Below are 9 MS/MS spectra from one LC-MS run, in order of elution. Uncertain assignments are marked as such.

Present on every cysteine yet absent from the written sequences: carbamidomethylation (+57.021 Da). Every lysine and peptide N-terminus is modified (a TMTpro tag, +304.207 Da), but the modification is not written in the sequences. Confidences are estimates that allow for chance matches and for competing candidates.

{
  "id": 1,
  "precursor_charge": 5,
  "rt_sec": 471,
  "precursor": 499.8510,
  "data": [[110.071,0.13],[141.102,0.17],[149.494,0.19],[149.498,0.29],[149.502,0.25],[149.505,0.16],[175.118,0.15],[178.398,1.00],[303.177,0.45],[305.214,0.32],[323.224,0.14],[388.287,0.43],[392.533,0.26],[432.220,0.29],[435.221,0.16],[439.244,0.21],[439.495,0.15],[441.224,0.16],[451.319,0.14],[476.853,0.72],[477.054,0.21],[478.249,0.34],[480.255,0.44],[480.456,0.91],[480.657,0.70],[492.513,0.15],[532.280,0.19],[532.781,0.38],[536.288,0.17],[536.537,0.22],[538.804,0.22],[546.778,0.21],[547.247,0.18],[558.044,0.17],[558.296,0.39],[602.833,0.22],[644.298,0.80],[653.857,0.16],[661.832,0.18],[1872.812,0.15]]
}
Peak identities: 175.118 y(1), 303.177 y(2), 432.220 y(3), 547.247 y(4), 644.298 y(5), 538.804 y(6)²⁺, 602.833 y(7)²⁺, 478.249 b(7)-H3PO4²⁺, 546.778 b(8)-H3PO4²⁺, 480.255 precursor-H3PO4⁵⁺, 110.071 Imm-H, 305.214 whole tag, 480.456 precursor-H3PO4⁵⁺+i, 480.657 precursor-H3PO4⁵⁺+2i
Leading candidate: SVS[Phospho]HGSNHTQKPDEQR
Estimated confidence: 0.40
Next best: S[Phospho]VSHGSNHTQKPDEQR (0.40); SVSHGS[Phospho]NHTQKPDEQR (0.20)

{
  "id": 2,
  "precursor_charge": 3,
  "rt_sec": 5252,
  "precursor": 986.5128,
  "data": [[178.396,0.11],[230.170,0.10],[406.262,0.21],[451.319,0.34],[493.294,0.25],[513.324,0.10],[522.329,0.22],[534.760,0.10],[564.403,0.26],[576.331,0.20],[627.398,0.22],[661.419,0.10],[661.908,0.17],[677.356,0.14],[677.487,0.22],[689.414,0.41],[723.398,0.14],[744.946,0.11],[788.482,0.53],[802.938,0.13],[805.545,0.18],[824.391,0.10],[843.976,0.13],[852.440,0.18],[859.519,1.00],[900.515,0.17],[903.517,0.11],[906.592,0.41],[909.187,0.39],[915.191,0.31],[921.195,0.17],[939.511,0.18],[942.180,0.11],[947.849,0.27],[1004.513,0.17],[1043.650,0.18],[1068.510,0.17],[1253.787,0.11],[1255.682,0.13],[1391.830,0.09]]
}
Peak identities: 451.319 y(1), 564.403 y(2), 677.487 y(3), 805.545 y(4), 906.592 y(5), 1043.650 y(6), 522.329 y(6)²⁺, 1253.787 y(8), 627.398 y(8)²⁺, 802.938 y(11)²⁺, 406.262 b(1), 493.294 b(2), 689.414 b(4), 788.482 b(5), 859.519 b(6), 513.324 y(6)-H2O²⁺, 661.908 y(9)-H3PO4²⁺, 1255.682 b(10)-H3PO4, 661.419 a(4)
Leading candidate: TSPVVAPTS[Phospho]EPSS[Phospho]PLHTQLLK
Estimated confidence: 0.65
Next best: TSPVVAPT[Phospho]SEPSS[Phospho]PLHTQLLK (0.30)

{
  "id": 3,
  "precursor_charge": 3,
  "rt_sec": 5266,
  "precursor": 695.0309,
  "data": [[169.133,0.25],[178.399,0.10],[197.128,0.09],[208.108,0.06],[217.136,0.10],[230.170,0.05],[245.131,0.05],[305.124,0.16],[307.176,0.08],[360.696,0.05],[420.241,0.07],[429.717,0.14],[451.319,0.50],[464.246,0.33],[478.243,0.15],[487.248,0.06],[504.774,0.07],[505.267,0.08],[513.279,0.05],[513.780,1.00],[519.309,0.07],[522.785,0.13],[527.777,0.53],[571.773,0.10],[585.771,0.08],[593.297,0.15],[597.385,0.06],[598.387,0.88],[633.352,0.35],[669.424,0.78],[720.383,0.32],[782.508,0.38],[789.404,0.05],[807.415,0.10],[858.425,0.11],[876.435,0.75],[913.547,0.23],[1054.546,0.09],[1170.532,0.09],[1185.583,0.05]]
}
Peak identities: 451.319 y(1), 598.387 y(2), 669.424 y(3), 782.508 y(4), 913.547 y(5), 420.241 b(1), 519.309 b(2), 633.352 b(3), 720.383 b(4), 807.415 b(5), 1170.532 b(8), 789.404 b(5)-H2O, 876.435 b(6)-H3PO4, 169.133 int. PV-CO, 197.128 int. PV, 217.136 int. ML-CO, 245.131 int. ML
Leading candidate: DVNSSS[Phospho]PVMLAFK
Estimated confidence: 0.95

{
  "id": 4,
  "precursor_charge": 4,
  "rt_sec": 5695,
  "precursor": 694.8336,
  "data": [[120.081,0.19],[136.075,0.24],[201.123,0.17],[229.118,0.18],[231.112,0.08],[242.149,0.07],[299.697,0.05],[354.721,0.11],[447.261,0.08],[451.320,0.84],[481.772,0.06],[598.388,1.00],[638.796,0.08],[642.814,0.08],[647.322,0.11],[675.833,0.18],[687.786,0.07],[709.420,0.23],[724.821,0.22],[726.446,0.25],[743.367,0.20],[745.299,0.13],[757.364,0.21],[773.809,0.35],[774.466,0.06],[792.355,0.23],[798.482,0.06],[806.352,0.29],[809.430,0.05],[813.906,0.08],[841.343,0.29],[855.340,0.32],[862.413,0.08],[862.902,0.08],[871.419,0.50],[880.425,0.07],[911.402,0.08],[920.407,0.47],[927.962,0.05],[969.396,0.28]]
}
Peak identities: 451.320 y(1), 598.388 y(2), 299.697 y(2)²⁺, 726.446 y(3), 687.786 b(8)²⁺, 745.299 b(9)²⁺, 773.809 b(10)²⁺, 855.340 b(11)²⁺, 969.396 b(13)²⁺, 709.420 y(3)-NH3, 447.261 b(5)-H3PO4²⁺, 638.796 b(8)-H3PO4²⁺, 724.821 b(10)-H3PO4²⁺, 806.352 b(11)-H3PO4²⁺, 862.902 b(12)-H3PO4²⁺, 920.407 b(13)-H3PO4²⁺, 201.123 int. ID-CO, 229.118 int. ID, 242.149 int. LQ, 120.081 Imm-F, 136.075 Imm-Y
Leading candidate: YSRLS[Phospho]S[Phospho]TDDGYIDLQFK
Estimated confidence: 0.35
Next best: YS[Phospho]RLSS[Phospho]TDDGYIDLQFK (0.30); YSRLS[Phospho]ST[Phospho]DDGYIDLQFK (0.10); YS[Phospho]RLSST[Phospho]DDGYIDLQFK (0.10)

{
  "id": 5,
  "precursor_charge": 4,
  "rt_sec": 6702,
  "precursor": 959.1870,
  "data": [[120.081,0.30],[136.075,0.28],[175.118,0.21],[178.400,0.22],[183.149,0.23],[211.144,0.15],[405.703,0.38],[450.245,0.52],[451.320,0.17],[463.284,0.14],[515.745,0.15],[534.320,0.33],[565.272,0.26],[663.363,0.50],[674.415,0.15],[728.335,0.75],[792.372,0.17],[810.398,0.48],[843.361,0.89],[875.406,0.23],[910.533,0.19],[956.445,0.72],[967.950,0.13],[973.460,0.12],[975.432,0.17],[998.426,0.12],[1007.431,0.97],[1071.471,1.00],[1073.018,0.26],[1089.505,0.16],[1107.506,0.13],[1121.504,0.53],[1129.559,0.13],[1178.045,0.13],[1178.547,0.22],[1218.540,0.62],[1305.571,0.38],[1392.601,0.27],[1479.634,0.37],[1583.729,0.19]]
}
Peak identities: 175.118 y(1), 450.245 y(3), 565.272 y(4), 728.335 y(5), 843.361 y(6), 956.445 y(7), 1071.471 y(8), 1218.540 y(9), 1305.571 y(10), 1392.601 y(11), 1479.634 y(12), 463.284 b(2), 534.320 b(3), 663.363 b(4), 810.398 b(5), 973.460 b(6), 1583.729 b(12), 792.372 b(12)²⁺, 1121.504 b(18)²⁺, 1178.045 b(19)²⁺, 875.406 b(14)-H3PO4²⁺, 1007.431 b(16)-H2O²⁺, 183.149 int. PL-CO, 211.144 int. PL, 120.081 Imm-F, 136.075 Imm-Y, 1178.547 b(19)²⁺+i
Leading candidate: SAAEM[Oxidation]YGSVTEHPS[Phospho]PSPLLSSSFDLDYDFQR
Estimated confidence: 0.75
Next best: SAAEM[Oxidation]YGSVTEHPSPS[Phospho]PLLSSSFDLDYDFQR (0.20)

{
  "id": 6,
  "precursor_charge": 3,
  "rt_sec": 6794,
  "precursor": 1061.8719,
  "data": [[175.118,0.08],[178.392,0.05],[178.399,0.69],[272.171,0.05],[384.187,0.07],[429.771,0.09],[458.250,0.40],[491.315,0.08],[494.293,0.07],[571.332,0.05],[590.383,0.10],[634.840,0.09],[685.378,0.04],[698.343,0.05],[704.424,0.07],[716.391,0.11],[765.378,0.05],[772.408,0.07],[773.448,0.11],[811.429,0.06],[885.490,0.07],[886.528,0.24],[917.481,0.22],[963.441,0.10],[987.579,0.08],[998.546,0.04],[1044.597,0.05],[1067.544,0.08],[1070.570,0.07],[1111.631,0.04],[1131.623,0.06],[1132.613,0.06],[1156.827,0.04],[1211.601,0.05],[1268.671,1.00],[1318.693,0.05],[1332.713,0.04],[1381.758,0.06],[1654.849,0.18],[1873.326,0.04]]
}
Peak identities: 175.118 y(1), 458.250 y(3), 571.332 y(4), 685.378 y(5), 772.408 y(6), 885.490 y(7), 1070.570 y(9), 1268.671 y(11), 634.840 y(11)²⁺, 1381.758 y(12), 1654.849 y(15), 491.315 b(2), 590.383 b(3), 704.424 b(4), 773.448 b(5)-H3PO4, 886.528 b(6)-H3PO4, 987.579 b(7)-H3PO4, 1067.544 b(7)-H2O, 1044.597 b(8)-H3PO4, 1131.623 b(9)-H3PO4, 1211.601 b(9)-H2O, 1332.713 b(11)-H3PO4, 384.187 int. PTGQ
Leading candidate: SVVNS[Phospho]ITGSSNVGDTLPTGQLSNIPWR
Estimated confidence: 0.98

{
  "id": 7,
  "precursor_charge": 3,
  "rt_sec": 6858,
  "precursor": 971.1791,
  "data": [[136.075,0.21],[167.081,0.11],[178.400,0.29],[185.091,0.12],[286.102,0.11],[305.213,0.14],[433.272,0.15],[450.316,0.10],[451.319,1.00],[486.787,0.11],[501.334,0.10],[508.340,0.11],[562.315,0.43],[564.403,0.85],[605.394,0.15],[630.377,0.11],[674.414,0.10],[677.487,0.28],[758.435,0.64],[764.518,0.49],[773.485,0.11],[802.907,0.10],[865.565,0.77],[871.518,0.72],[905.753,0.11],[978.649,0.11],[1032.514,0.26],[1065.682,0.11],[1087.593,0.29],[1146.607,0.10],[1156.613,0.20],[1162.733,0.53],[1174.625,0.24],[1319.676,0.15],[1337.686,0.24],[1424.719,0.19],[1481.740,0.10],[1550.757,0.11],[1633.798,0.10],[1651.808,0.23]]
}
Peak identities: 451.319 y(1), 564.403 y(2), 677.487 y(3), 764.518 y(4), 865.565 y(5), 978.649 y(6), 1065.682 y(7), 1162.733 y(8), 433.272 b(1), 562.315 b(2), 758.435 b(4), 871.518 b(5), 1087.593 b(7), 1174.625 b(8), 1337.686 b(9), 1424.719 b(10), 1481.740 b(11), 1156.613 b(8)-H2O, 1319.676 b(9)-H2O, 1550.757 b(12)-H3PO4, 1651.808 b(13)-H3PO4, 167.081 int. PS-H2O, 185.091 int. PS, 136.075 Imm-Y, 305.213 whole tag
Leading candidate: QEPVITDSYSGS[Phospho]TPSITSLIK
Estimated confidence: 0.55
Next best: QEPVITDSYSGST[Phospho]PSITSLIK (0.40)

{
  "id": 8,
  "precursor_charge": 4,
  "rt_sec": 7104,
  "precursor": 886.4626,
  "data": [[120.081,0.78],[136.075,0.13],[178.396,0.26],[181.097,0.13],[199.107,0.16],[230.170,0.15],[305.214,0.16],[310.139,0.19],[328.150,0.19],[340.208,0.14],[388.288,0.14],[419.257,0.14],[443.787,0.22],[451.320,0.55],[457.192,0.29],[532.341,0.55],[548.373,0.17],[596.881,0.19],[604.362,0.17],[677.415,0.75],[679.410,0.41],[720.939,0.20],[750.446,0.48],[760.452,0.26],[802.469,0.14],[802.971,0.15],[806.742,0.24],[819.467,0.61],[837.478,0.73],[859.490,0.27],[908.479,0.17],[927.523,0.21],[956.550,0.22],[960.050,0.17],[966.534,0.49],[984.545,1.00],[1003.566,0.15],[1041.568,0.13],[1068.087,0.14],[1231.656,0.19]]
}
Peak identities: 451.320 y(1), 677.415 y(3), 908.479 y(9)²⁺, 419.257 b(1), 532.341 b(2), 679.410 b(3), 750.446 b(4), 837.478 b(5), 984.545 b(6), 760.452 y(4)-H3PO4, 596.881 y(5)-H3PO4²⁺, 720.939 y(7)-H3PO4²⁺, 802.469 y(8)-H3PO4²⁺, 859.490 y(9)-H3PO4²⁺, 819.467 b(5)-H2O, 966.534 b(6)-H2O, 956.550 a(6), 181.097 int. PT-H2O, 199.107 int. PT, 310.139 int. PTE-H2O, 328.150 int. PTE, 457.192 int. PTEE, 120.081 Imm-F, 136.075 Imm-Y, 305.214 whole tag, 802.971 y(8)-H3PO4²⁺+i
Leading candidate: NLFASFPTEESSINYTFKT[Phospho]PEK
Estimated confidence: 0.98

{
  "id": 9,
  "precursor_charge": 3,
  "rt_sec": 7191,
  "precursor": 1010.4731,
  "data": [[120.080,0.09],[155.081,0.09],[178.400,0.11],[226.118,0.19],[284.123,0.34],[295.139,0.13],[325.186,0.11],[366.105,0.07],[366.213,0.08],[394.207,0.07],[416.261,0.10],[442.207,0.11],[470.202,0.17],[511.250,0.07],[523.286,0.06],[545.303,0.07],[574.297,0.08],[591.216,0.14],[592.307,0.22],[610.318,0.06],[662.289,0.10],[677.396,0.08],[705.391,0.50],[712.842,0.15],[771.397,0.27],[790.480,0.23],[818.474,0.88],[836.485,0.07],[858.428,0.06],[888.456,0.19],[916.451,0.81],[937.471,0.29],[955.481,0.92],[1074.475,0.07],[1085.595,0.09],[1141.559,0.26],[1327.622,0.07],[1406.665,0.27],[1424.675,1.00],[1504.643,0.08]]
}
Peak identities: 416.261 y(4), 545.303 y(5), 771.397 y(7), 858.428 y(8), 955.481 y(9), 1141.559 y(10), 1327.622 y(12), 1424.675 y(13), 712.842 y(13)²⁺, 523.286 b(2), 916.451 b(5), 937.471 y(9)-H2O, 1406.665 y(13)-H2O, 592.307 b(3)-H3PO4, 705.391 b(4)-H3PO4, 818.474 b(5)-H3PO4, 662.289 a(3), 888.456 a(5), 155.081 int. PG, 226.118 int. PQ, 284.123 int. PGE, 325.186 int. PQV, 366.105 int. PTS[Phospho], 470.202 int. PGEW, 591.216 int. PTS[Phospho]PQ
Leading candidate: SMS[Phospho]LIPTS[Phospho]PQVPGEWPSPEELGAR
Estimated confidence: 0.90
Next best: SMS[Phospho]LIPT[Phospho]SPQVPGEWPSPEELGAR (0.05)

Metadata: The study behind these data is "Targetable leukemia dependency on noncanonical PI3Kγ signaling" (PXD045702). Taxon: Homo sapiens. The digest was prepared with trypsin. Precursors were fragmented using HCD; instrument: Orbitrap Fusion Lumos.